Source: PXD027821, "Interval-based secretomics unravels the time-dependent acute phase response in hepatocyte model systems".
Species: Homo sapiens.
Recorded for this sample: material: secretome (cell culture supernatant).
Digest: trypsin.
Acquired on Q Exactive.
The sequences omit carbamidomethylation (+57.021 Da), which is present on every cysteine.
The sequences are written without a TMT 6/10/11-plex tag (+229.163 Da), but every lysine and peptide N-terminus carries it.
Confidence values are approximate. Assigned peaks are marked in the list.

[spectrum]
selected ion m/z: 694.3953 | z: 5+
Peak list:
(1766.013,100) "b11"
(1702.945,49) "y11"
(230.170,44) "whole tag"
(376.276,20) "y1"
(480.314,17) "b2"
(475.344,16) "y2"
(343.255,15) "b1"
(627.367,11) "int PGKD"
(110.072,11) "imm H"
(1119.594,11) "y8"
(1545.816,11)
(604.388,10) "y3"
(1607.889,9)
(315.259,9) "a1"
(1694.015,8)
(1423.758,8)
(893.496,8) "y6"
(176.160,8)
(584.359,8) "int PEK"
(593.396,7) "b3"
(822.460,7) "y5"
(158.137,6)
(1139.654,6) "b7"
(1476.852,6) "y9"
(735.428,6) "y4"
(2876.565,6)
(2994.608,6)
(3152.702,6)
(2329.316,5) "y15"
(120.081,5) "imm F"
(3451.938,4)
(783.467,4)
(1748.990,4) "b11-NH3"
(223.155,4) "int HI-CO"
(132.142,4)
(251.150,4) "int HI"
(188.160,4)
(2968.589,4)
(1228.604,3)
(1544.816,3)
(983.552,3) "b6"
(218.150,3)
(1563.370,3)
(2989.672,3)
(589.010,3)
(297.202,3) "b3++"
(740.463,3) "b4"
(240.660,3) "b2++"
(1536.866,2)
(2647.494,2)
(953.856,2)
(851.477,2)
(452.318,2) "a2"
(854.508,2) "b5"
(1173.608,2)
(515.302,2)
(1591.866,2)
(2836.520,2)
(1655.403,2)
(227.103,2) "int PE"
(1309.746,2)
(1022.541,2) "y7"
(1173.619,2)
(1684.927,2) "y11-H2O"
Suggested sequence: IHIFNERPGKDPEKPEASMEVK
Probability correct: 0.99
Mods: only the fixed ones
Precursor mass error: -0.5 ppm
Explained intensity: 76%
Bonds covered: 17 of 21
Protein: Inter-alpha-trypsin inhibitor heavy chain H2 (ITIH2, P19823)
Location: 869-890
Order taken from the database: P8-D11, P12-E13